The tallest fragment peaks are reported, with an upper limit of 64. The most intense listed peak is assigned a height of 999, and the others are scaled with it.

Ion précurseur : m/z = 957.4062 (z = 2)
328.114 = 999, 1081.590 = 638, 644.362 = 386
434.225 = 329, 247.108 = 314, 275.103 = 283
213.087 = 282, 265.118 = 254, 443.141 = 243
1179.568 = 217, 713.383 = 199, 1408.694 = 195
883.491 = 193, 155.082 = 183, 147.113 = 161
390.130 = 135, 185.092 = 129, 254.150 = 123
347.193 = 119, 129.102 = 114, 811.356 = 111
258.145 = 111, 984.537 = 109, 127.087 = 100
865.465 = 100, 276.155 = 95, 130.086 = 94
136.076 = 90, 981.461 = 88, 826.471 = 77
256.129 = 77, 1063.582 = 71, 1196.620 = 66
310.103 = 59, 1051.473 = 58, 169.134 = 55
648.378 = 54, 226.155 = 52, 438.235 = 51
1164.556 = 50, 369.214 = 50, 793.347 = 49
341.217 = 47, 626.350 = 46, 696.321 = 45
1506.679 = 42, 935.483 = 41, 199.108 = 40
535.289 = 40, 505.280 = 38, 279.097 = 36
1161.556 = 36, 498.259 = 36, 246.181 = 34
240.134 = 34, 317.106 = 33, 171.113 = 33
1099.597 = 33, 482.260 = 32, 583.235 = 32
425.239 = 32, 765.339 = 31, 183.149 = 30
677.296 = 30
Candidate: EYDPDDPTGIS[Phospho]PISAEK - 99%
Molecular formula: C79H121N18O35P
Calculated monoisotopic mass: 1912.7979 Da
Intensity explained: 78%
Bond coverage: 9 of 16
Labelled peaks: y1-H2O = 129.10, y1-NH3 = 130.09, immonium Y = 136.08, y1 = 147.11, GI internal = 171.11, DP-CO internal = 185.09, PT internal = 199.11, DP internal = 213.09, PTG internal = 256.13, y2-H2O = 258.15, a2 = 265.12, b2-H2O = 275.10, y2 = 276.16, YD internal = 279.10, DPD internal = 328.11, y3 = 347.19, PTGI internal = 369.21, b3-H2O = 390.13, y4 = 434.23, DPDD internal = 443.14, PISAE internal = 498.26, PDDPTG internal = 583.24, y6-H2O = 626.35, y6 = 644.36, y7-H3PO4 = 713.38, y7-H2O = 793.35, y7 = 811.36, y8-H3PO4 = 826.47, y9-H3PO4 = 883.49, y9 = 981.46, y10-H3PO4 = 984.54, y11-H3PO4 = 1081.59, y11-H2O = 1161.56, y11 = 1179.57, y12-H3PO4 = 1196.62, y14-H3PO4 = 1408.69, y14 = 1506.68

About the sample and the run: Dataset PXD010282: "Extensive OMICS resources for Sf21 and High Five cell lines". Species listed for the study: Spodoptera frugiperda and Trichoplusia ni. Sample details: strain: Sf21; material: cells; extract: tryptic peptides, high pH reversed-phase prefractionated; method: MaxQuant Andromeda peak list, HCD FTMS. Proteolysis was carried out with trypsin. Processing: isotope clusters collapsed and converted to charge 1; other peaks left as measured.